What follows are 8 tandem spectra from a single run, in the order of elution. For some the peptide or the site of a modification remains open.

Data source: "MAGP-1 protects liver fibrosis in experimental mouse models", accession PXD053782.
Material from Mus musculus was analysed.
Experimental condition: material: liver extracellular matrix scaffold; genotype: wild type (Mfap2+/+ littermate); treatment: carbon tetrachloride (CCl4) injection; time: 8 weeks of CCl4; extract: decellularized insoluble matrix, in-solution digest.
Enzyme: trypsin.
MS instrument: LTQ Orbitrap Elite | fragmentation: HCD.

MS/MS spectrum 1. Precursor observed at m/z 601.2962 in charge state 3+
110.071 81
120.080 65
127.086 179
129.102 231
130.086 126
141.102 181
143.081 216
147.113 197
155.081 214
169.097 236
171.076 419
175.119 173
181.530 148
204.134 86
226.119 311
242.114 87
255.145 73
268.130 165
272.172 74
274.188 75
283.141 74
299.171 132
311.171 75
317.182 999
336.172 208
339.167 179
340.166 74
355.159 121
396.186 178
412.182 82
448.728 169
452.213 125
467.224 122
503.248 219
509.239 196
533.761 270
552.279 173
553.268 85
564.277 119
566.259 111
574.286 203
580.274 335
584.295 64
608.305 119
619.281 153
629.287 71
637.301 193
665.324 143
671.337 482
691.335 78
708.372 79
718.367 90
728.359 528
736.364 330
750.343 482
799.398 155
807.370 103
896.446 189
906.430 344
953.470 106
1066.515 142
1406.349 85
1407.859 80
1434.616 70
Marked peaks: y1 +K at 147.113, y2 +G at 204.134, y3 +P(ox) at 317.182, y5 +GE at 503.248, y6 +A at 574.286, y7 +P at 671.337, y7++ at 336.172, y8 +G at 728.359, y9 +A at 799.398, y10 +P at 896.446, y10++ at 448.728, y11 +G at 953.470, y12 +P(ox) at 1066.515, y12++ at 533.761, b7 at 608.305, b8 +G at 665.324, b9 +A at 736.364, b11 +P(ox)G at 906.430, y1-NH3 at 130.086, y3-H2O at 299.171, a2 at 129.102, a9 at 708.372, internal-GP-CO at 127.086, internal-PA-CO at 141.102, internal-P(ox)G-CO at 143.081, internal-GP at 155.081, internal-PA at 169.097, internal-P(ox)G at 171.076, internal-GPA at 226.119, internal-GP(ox)A at 242.114, internal-GPP(ox) at 268.130, internal-GPAG at 283.141, internal-AP(ox)GP at 339.167, internal-P(ox)GP(ox)A at 355.159, internal-P(ox)GPAG at 396.186, internal-P(ox)GP(ox)AG at 412.182, internal-PP(ox)GP(ox)A at 452.213, internal-PP(ox)GP(ox)AG at 509.239
What it could be:
* VGPP(ox)GP(ox)AGAP(ox)GPAGPAGEP(ox)GK - very low
* VGP(ox)P(ox)GPAGAP(ox)GPAGPAGEP(ox)GK - very low
These differ only in where the modification sits.

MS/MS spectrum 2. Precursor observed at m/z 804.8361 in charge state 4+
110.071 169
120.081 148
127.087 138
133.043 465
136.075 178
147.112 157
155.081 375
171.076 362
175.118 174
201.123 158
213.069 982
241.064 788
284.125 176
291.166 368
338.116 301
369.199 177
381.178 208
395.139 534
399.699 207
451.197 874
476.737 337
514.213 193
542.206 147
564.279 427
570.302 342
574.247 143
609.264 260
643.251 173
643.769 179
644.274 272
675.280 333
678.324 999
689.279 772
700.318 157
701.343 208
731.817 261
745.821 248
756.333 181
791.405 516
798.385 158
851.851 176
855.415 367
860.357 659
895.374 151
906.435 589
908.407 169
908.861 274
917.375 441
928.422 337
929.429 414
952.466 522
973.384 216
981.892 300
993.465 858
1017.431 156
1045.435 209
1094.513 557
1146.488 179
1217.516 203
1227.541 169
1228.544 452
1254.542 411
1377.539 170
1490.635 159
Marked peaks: y1 +K at 147.112, y3 +GS at 291.166, y4 +C(cam) at 451.197, y5 +L at 564.279, y6 +N at 678.324, y7 +I at 791.405, y8 +D at 906.435, y9 +S at 993.465, y10 +T at 1094.513, y11 +C(cam) at 1254.542, b2 +C(pyrocam)P at 241.064, b3 +P at 338.116, b4 +G at 395.139, b5 +F at 542.206, b6 +T at 643.251, b9 +QHH at 1045.435, b10 +T at 1146.488, b11 +A at 1217.516, b11++ at 609.264, b12 +C(cam) at 1377.539, b12++ at 689.279, b13 +I at 1490.635, b13++ at 745.821, b15++ +DN at 860.357, b16++ +N at 917.375, b17++ +E at 981.892, b9-H2O++ at 514.213, b15-NH3++ at 851.851, b16-NH3++ at 908.861, b17-NH3++ at 973.384, a2 at 213.069, a9 at 1017.431, internal-PG-CO at 127.087, internal-PG at 155.081, imm. H at 110.071, imm. F at 120.081, imm. C(cam) at 133.043
What it could be:
* C(pyrocam)PPGFTQHHTAC(cam)IDNNEC(cam)TSDINLC(cam)GSK - moderate

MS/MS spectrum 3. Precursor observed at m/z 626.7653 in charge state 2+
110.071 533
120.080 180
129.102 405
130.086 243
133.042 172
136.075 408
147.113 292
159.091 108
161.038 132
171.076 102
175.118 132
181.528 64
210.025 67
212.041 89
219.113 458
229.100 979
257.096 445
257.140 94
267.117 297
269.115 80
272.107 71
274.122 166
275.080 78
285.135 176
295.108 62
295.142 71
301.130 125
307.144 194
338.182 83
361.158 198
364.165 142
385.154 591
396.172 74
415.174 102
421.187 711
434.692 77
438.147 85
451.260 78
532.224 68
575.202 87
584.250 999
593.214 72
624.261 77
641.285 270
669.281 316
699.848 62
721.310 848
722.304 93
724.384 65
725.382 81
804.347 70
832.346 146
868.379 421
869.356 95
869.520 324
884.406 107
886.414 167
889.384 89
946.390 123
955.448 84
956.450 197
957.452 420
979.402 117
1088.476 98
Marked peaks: y1 +K at 147.113, y2 +C(cam) at 307.144, y3 +G at 364.165, y4 +G at 421.187, y5 +Y at 584.250, y6 +H at 721.310, y6++ at 361.158, y7 +F at 868.379, y7++ at 434.692, y8 +Q(-nh3) at 979.402, b2 +C(cam)I at 274.122, b3 +Q(-nh3) at 385.154, b4 +F at 532.224, b5 +H at 669.281, b6 +Y at 832.346, b8 +GG at 946.390, y1-H2O at 129.102, y1-NH3 at 130.086, a1 at 133.042, a5 at 641.285, a6 at 804.347, internal-FH-CO at 257.140, internal-GGC(cam) at 275.080, internal-FH at 285.135, internal-HY at 301.130, internal-HYGG at 415.174, internal-YGGC(cam) at 438.147, imm. H at 110.071, imm. F at 120.080, imm. Y at 136.075
What it could be:
* C(cam)IQ(-nh3)FHYGGC(cam)K - moderate

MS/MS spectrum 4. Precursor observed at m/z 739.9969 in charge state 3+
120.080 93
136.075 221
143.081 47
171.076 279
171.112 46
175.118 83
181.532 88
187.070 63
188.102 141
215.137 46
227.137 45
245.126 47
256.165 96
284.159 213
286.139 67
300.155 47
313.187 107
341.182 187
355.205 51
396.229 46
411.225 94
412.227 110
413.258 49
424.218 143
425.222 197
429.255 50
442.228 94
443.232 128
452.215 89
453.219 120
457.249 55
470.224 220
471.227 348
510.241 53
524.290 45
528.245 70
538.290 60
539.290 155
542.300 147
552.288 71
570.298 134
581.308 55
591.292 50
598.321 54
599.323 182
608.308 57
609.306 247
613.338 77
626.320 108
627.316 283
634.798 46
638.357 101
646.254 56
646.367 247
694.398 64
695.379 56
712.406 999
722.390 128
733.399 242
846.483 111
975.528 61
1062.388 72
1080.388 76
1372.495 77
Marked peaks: y1 +R at 175.118, y5 at 646.367, y6 +S at 733.399, y7 +I at 846.483, y8 +E at 975.528, b5 at 646.254, b9 at 1080.388, b11 +YE at 1372.495, b9-H2O at 1062.388, imm. F at 120.080, imm. Y at 136.075
What it could be:
* YESHESMESYEISPFINR - high

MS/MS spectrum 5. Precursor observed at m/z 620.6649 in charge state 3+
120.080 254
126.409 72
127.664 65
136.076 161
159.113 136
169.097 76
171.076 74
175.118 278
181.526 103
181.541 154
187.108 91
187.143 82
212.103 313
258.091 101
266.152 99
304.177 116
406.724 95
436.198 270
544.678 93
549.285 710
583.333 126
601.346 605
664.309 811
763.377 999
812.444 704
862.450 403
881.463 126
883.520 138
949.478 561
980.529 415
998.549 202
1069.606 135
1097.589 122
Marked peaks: y1 +R at 175.118, y3 +TC(cam) at 436.198, y4 +L at 549.285, y5 +D at 664.309, y6 +V at 763.377, y7 +V at 862.450, y8 +S at 949.478, b2 +FR at 304.177, b5 +VPT at 601.346, b7 +PN at 812.444, b7++ at 406.724, b9 +VS at 998.549, b5-H2O at 583.333, b9-H2O at 980.529, internal-VS-CO at 159.113, internal-VS-H2O at 169.097, internal-VS at 187.108, internal-PN at 212.103, imm. F at 120.080
What it could be:
* FRVPTPNVSVVDLTC(cam)R - very high

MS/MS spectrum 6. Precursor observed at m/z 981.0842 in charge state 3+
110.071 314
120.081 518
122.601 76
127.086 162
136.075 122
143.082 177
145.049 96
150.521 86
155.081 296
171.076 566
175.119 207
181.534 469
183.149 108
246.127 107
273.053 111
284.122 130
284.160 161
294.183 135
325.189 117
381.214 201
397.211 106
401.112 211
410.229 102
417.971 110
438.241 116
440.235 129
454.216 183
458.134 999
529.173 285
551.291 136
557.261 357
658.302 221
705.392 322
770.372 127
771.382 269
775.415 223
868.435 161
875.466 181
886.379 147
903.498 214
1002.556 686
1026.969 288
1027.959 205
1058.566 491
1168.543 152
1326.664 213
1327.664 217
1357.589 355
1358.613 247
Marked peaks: y1 +R at 175.119, y4 +HMN at 557.261, y7 +DVD at 886.379, y11 at 1357.589, y17++ at 1026.969, b2 +C(pyrocam)E at 273.053, b3 +Q at 401.112, b4 +G at 458.134, b5 +A at 529.173, internal-PPV at 294.183, internal-SPPV at 381.214, imm. H at 110.071
What it could be:
* C(pyrocam)EQGAWSSPPVC(cam)LEPC(cam)TIDVDHMNR - low

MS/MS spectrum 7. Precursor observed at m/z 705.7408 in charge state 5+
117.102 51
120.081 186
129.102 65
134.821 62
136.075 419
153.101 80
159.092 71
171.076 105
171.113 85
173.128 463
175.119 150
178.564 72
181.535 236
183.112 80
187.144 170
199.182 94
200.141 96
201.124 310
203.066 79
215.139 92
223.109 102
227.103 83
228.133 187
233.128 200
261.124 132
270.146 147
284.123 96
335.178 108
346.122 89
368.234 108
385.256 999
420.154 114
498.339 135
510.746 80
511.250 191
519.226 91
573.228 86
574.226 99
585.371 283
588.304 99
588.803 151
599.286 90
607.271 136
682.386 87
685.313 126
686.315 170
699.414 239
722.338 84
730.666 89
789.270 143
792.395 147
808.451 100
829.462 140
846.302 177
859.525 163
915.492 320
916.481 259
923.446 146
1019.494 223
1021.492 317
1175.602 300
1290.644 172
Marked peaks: y1 +R at 175.119, y3 +PL at 385.256, y4 +I at 498.339, y5 +S at 585.371, y6 +N at 699.414, y8 +SE at 915.492, y10 +PY at 1175.602, y10++ at 588.304, y11 +D at 1290.644, b2 +TV at 201.124, b7 at 722.338, y3-NH3 at 368.234, y6-NH3 at 682.386, b2-H2O at 183.112, b3-H2O at 270.146, a2 at 173.128, internal-LG at 171.113, internal-LT-CO at 187.144, internal-IN-CO at 200.141, internal-LT at 215.139, internal-PE at 227.103, internal-IN at 228.133, internal-PY-CO at 233.128, internal-PY at 261.124, internal-GPE at 284.123, internal-TED at 346.122, imm. Y at 136.075
What it could be:
* TVSYN(deam)GVLGPEC(cam)GTEDINLTLDPYSENSIPLR - high

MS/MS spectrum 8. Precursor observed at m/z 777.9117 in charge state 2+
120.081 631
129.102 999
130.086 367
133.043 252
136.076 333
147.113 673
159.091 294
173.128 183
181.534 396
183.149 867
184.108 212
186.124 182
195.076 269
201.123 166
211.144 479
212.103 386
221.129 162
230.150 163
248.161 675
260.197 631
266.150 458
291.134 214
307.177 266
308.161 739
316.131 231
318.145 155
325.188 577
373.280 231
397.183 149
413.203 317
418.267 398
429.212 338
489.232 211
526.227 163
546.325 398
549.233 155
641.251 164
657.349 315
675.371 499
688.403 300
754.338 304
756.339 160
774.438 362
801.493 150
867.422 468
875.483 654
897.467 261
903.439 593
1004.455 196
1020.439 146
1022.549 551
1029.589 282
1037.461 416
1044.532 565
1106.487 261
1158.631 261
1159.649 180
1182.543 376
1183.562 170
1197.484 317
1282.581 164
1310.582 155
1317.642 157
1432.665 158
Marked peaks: y1 +K at 147.113, y2 +L at 260.197, y3 +I at 373.280, y5 +WE at 688.403, y6 +I at 801.493, y8 +DL at 1029.589, y9 +E at 1158.631, b4 at 397.183, b5 +E at 526.227, b6 +D at 641.251, b7 +L at 754.338, b8 +I at 867.422, b10 +WE at 1182.543, y1-H2O at 129.102, y1-NH3 at 130.086, internal-IWE at 429.212, imm. W at 159.091
What it could be:
* N(-nh3)NGKEDLIWEILK - very low
* NN(-nh3)GKEDLIWEILK - very low
These differ only in where the modification sits.